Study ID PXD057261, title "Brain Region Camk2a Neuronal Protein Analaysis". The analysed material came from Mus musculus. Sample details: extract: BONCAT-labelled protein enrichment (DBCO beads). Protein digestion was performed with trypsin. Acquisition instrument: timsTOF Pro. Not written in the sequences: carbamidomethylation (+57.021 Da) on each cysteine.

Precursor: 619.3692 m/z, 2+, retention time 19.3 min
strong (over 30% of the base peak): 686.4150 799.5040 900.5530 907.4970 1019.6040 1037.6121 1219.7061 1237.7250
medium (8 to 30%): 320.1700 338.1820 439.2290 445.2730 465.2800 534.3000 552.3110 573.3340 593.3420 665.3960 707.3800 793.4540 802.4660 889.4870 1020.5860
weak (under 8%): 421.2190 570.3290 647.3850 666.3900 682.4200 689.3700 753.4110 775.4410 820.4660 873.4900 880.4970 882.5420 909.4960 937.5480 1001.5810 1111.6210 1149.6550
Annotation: 445.2730 y4 | 573.3340 y5 +Q | 686.4150 y6 +L | 799.5040 y7 +L | 900.5530 y8 +T | 1037.6121 y9 +H | 338.1820 b3 +SIH | 439.2290 b4 +T | 552.3110 b5 +L | 665.3960 b6 +L | 793.4540 b7 +Q | 907.4970 b8 +N | 1020.5860 b9 +L | 882.5420 y8-H2O | 1019.6040 y9-H2O | 320.1700 b3-H2O | 421.2190 b4-H2O | 534.3000 b5-H2O | 647.3850 b6-H2O | 775.4410 b7-H2O | 889.4870 b8-H2O | 1237.7250 parent | 465.2800 int(IHTL)
Top hit: SIHTLLQNLAK [very strong, 99%]
Theoretical neutral mass: 1236.7190 Da
Bond coverage: 8 of 10
From protein: BDNF/NT-3 growth factors receptor (Ntrk2, P15209)
Location: 801-811
Residues the ladder does not order: S1-I2, A10-K11